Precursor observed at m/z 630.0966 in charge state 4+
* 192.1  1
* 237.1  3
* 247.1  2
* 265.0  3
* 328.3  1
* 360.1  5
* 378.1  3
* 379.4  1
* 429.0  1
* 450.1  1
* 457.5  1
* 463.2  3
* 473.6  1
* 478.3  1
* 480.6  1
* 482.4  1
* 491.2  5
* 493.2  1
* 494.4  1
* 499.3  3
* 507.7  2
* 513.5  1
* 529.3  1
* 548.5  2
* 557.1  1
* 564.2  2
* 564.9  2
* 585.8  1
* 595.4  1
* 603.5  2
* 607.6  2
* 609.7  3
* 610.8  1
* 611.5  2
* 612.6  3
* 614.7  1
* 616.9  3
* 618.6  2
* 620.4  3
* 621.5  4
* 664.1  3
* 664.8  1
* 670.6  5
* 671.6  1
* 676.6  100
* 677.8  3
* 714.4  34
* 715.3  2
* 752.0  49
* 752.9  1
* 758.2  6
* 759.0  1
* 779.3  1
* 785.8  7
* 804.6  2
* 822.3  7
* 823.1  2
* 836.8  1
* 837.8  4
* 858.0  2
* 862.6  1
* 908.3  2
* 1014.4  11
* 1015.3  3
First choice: YTLLPN(deam)TAGASTAEEAVRIARLAK
Conf.: 0.55
Other candidates: something unlisted (0.45)
Peak assignments:
a2	237.1
b2	265.0
b3-H2O	360.1
b3	378.1
b4	491.2
y9^2	499.3
y16^3	548.5
y12^2	664.1
y20^3	676.6
y13^2	714.4
y22^3 or b15-H2O^2	752.0
y20^2	1014.4

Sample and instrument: Material from Bacillus subtilis subsp. subtilis str. 168 was analysed. Conditions of this sample: strain: 168 trp+; material: cells (intracellular proteins); extract: Lys-C digest; method: LTQ Orbitrap Elite, CID. These are CID spectra. Fragment tolerance: 0.5 m/z.